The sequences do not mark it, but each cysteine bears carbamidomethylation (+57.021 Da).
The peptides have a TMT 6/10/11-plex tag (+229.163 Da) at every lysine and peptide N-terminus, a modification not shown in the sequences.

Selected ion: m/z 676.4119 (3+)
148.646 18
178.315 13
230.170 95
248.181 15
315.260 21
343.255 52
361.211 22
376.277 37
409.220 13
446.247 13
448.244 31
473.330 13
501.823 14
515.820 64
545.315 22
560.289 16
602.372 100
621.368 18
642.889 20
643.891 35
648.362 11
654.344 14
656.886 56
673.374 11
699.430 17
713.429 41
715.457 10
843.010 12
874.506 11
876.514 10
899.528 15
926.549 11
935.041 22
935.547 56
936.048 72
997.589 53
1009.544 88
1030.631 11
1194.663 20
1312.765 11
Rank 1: NSELKPGGAIPEK [confident, 99%]
PTMs: only the fixed ones; Calculated monoisotopic mass: 2026.2031 Da; Share of listed intensity explained: 44%; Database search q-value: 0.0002; Precursor neutral mass: 2026.214 Da; Residues whose order the peaks leave open: N1-E3, P6-G8, P11-E12
Peak annotations:
230.170 → whole tag
376.277 → y1
515.820 → b5^2
560.289 → b3
602.372 → y3
621.368 → b8^2
656.886 → b9^2
673.374 → b4
713.429 → b10^2
715.457 → y4
997.589 → y8
1030.631 → b5
1312.765 → b9

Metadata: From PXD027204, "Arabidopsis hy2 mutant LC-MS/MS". Sample species: Arabidopsis thaliana. Protease: trypsin. Acquisition: HCD on Orbitrap Fusion Lumos.